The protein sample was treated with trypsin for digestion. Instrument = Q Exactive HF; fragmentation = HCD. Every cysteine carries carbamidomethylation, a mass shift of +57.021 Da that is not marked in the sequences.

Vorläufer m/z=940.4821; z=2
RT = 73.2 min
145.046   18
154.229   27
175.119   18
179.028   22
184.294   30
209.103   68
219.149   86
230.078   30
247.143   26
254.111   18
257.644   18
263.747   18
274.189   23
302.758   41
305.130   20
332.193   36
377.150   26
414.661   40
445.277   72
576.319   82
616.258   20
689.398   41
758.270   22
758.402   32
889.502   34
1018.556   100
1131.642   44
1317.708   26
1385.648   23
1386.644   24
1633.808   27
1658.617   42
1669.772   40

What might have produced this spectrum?
#1 VFNDSGEIESIIMLGQK, probability 0.99

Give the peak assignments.
a2 at 219.149 | int(ND) at 230.078 | b2 at 247.143 | y3 at 332.193 | y4 at 445.277 | y5 at 576.319 | y6 at 689.398 | y8 at 889.502 | y9 at 1018.556 | y10 at 1131.642 | y12 at 1317.708 | y15 at 1633.808

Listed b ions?
b2.

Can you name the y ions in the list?
y3, y4, y5, y6, y8, y9, y10, y12 and y15.

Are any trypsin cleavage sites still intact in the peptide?
No, none.